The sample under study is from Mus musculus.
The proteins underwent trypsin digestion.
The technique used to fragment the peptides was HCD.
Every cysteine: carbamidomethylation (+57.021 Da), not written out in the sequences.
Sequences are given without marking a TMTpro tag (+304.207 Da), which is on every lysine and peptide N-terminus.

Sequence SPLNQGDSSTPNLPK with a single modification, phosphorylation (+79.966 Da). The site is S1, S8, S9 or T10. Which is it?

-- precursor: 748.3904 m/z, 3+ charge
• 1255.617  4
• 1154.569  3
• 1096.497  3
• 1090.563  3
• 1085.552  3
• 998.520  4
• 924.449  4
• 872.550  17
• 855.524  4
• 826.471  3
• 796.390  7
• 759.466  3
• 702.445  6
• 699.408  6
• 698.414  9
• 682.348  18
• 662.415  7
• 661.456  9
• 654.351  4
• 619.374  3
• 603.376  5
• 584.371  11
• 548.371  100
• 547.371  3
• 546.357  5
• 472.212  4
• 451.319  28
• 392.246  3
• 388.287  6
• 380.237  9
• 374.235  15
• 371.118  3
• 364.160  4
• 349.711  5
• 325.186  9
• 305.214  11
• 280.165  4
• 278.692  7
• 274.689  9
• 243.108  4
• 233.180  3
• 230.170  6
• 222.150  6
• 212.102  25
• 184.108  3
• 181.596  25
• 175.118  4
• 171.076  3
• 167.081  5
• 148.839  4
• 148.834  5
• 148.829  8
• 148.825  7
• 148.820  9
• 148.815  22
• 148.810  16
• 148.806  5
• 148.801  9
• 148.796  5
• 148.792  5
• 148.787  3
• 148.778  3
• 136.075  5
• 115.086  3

The modification is assigned to S1: S[Phospho]PLNQGDSSTPNLPK. The modification must be on S1, not on S8, to fit b1 at 472.212, b3 at 682.348 and b4 at 796.390. Checked against b1 at 472.212, b3 at 682.348 and b4 at 796.390: S1 fits, no fit for S9. S1 fits b1 at 472.212, b3 at 682.348 and b4 at 796.390; the alternative, T10, fails to.

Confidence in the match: 0.99
Labelled peaks: 451.319 (y1); 548.371 (y2); 274.689 (y2++); 661.456 (y3); 872.550 (y5); 472.212 (b1); 682.348 (b3); 796.390 (b4); 924.449 (b5); 1096.497 (b7); 855.524 (y5-NH3); 584.371 (b3-H3PO4); 698.414 (b4-H3PO4); 826.471 (b5-H3PO4); 998.520 (b7-H3PO4); 1085.552 (b8-H3PO4); 654.351 (a3); 184.108 (int. PN-CO); 212.102 (int. PN); 243.108 (int. NQ); 325.186 (int. PLN); 305.214 (intact tag)